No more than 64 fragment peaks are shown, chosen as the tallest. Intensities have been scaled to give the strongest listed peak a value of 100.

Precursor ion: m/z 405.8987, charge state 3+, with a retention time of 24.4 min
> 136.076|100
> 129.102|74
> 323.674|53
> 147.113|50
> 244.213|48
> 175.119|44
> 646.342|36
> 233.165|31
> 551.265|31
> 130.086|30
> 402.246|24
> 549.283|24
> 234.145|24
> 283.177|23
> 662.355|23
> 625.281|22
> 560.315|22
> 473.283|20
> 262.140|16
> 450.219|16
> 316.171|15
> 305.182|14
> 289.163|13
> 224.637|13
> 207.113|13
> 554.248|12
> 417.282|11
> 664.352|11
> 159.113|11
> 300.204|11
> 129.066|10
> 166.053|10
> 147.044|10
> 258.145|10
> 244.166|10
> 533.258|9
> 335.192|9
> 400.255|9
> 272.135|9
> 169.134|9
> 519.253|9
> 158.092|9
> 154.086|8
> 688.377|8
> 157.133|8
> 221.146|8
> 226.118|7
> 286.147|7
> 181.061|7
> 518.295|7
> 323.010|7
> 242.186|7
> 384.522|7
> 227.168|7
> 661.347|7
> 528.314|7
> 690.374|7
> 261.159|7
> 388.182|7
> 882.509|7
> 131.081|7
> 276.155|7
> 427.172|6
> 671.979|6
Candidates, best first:
1. KLSAQQSAINR - near certain
Formula: C50H90N18O17 | Monoisotopic mass: 1214.6731 Da | Mass error: +0.9 ppm | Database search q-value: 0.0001 | Organism: Entamoeba histolytica | Neutral mass: 1214.674 Da | Order taken from the database: K1-L2, S3-A4
Ion assignments: 158.092 is y1-NH3; 175.119 is y1; 242.186 is b2; 272.135 is y2-NH3; 289.163 is y2; 400.255 is b4; 402.246 is y3; 473.283 is y4; 528.314 is b5; 560.315 is y5; 688.377 is y6

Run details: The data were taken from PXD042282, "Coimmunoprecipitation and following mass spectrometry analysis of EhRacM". The sample is from Entamoeba histolytica HM-1:IMSS. Experimental condition: strain: HM-1:IMSS; material: trophozoites; genotype: HA-EhRacM overexpression; treatment: DSP crosslinking; medium: BIS medium; extract: anti-HA co-immunoprecipitation eluate. Enzyme: trypsin. Data acquired on Orbitrap Fusion Lumos.